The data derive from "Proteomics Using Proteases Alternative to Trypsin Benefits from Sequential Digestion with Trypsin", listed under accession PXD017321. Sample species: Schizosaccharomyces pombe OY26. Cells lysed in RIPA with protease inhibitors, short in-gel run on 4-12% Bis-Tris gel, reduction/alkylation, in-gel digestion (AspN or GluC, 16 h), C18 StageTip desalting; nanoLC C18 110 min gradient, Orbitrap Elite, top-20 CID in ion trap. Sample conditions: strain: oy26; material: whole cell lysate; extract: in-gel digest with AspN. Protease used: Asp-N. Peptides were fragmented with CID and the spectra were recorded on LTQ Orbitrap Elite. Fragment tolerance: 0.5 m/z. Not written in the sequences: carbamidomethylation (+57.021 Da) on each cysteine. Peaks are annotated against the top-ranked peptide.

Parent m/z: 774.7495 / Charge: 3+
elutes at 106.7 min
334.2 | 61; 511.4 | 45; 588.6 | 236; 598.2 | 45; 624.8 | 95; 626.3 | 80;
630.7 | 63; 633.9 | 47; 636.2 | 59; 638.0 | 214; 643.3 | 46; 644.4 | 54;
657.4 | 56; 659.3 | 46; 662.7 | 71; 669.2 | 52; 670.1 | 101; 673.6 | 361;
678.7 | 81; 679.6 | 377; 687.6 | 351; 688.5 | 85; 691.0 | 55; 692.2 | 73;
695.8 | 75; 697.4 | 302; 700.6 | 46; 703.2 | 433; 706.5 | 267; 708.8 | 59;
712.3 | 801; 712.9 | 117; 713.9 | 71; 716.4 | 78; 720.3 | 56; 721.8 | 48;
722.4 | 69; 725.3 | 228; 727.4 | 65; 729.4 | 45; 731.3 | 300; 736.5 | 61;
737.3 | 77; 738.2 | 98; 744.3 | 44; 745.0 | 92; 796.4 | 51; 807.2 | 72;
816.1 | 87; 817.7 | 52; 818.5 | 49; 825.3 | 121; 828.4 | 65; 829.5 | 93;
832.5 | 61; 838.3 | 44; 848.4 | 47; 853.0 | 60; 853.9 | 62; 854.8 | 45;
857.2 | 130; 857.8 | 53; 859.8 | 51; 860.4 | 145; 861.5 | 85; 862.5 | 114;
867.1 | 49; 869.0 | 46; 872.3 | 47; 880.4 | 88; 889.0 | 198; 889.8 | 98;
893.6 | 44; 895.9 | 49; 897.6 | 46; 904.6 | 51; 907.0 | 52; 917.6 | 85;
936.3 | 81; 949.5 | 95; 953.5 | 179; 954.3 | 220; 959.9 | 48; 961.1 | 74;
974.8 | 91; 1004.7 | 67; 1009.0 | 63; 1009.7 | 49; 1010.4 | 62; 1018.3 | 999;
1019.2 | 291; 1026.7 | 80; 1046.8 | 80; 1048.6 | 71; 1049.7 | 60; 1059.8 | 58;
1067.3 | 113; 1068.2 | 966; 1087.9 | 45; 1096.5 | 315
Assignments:
y8 949.5
y9 1048.6
y16+++ 626.3
y18+++ 712.9
b3 334.2
b10++ 588.6
b11++ 638.0
b12++ 687.6
b14++ 825.3
b15++ 889.0
b16++ 953.5
b17++ 1018.3
b18+++ 712.3
b19++ 1096.5
b14-H2O++ 816.1
b6 or b19+++ 731.3
b7 or y15++ 860.4
y9 isotope 1049.7
Proposed peptides: {"DAFIRKEISDVVKFQEEVGL": "near certain"}
PTMs: none; Chemical formula: C105H168N26O33; Explained intensity: 35%; Bonds covered: 12 of 19; Protein match: Probable 5-methyltetrahydropteroyltriglutamate--homocysteine methyltransferase (met26, Q9UT19); Residues: 469-488; Species: Schizosaccharomyces pombe; Measured neutral mass: 2321.227 Da; Order taken from the database: D1-A2, R5-D10, K13-F14